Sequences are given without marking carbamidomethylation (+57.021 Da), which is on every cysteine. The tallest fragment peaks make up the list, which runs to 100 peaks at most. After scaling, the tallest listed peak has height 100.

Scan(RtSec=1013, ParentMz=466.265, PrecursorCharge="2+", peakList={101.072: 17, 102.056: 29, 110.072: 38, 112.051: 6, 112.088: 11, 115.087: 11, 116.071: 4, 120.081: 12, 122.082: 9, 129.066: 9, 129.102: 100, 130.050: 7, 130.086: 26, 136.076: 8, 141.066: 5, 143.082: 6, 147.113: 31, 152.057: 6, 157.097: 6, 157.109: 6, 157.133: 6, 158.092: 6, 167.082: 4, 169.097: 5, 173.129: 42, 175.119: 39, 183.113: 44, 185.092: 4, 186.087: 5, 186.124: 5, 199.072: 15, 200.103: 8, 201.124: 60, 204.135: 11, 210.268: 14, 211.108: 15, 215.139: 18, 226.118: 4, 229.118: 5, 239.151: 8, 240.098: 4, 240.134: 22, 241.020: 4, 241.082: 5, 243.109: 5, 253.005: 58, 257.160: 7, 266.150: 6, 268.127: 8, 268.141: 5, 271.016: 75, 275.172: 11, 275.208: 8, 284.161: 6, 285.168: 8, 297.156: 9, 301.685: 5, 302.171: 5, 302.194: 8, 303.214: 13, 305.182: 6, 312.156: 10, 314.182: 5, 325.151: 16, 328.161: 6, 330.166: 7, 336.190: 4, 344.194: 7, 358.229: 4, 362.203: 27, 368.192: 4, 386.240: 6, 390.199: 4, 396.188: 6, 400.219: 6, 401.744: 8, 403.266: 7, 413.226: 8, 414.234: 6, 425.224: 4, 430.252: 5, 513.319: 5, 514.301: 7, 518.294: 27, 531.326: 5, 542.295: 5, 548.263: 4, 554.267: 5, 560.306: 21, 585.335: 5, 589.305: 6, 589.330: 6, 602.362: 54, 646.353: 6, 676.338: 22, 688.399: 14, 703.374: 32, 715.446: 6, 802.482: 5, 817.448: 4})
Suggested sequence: [Acetyl]-SSIAQQKK 99%
Modified residues: acetylation on the N-terminus
Chemical formula: C39H70N12O14
Explained intensity: 28%
Order not shown by the fragments: none
Matched peaks:
y1: 147.113
y2: 275.208
y3: 403.266
y4: 531.326
y5: 602.362
y5(2+): 301.685
y6: 715.446
y6(2+): 358.229
y7: 802.482
y7(2+): 401.744
b1: 130.050
b3: 330.166
y1-H2O: 129.102
y1-NH3: 130.086
y3-NH3: 386.240
y4-H2O: 513.319
y4-NH3: 514.301
y5-NH3: 585.335
b2-H2O: 199.072
b3-H2O: 312.156
a1: 102.056
a3: 302.171
Imm-Q: 101.072

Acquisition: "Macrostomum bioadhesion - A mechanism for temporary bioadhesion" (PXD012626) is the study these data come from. This sample is of Macrostomum lignano origin. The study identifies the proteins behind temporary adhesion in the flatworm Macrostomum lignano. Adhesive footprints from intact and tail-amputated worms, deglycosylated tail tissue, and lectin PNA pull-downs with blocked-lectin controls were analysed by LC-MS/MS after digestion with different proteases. Sample conditions: strain: DV1. The sample was digested using trypsin. Fragmentation: HCD; instrument: Q Exactive.